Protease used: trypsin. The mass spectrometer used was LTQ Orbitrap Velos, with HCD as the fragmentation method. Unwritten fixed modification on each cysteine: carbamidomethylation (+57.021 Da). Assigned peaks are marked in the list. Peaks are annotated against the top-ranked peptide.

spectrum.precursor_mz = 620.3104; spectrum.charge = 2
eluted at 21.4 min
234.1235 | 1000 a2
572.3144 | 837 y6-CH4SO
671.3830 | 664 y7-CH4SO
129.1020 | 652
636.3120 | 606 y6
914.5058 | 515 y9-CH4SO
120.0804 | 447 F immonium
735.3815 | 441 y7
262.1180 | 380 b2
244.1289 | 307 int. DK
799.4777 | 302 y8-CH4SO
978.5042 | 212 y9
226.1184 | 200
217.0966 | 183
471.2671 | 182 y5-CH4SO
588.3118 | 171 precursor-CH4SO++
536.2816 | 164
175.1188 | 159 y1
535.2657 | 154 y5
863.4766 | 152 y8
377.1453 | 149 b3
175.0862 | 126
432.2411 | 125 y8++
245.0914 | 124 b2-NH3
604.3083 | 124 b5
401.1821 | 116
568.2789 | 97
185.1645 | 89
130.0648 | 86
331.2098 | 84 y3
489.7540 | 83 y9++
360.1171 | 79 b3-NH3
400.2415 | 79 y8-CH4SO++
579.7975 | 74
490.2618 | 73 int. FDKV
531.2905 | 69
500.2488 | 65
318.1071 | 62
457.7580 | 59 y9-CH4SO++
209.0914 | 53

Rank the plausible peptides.
NFDKVTGM[Oxidation]GVR
Match confidence: confident, 99%
Other contenders: nothing close

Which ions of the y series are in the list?
y1, y3, y5, y6, y7, y8 and y9.

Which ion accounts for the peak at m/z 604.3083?
The signal at m/z 604.3083 corresponds to b5, namely the first 5 residues (NFDKV), charge 1+.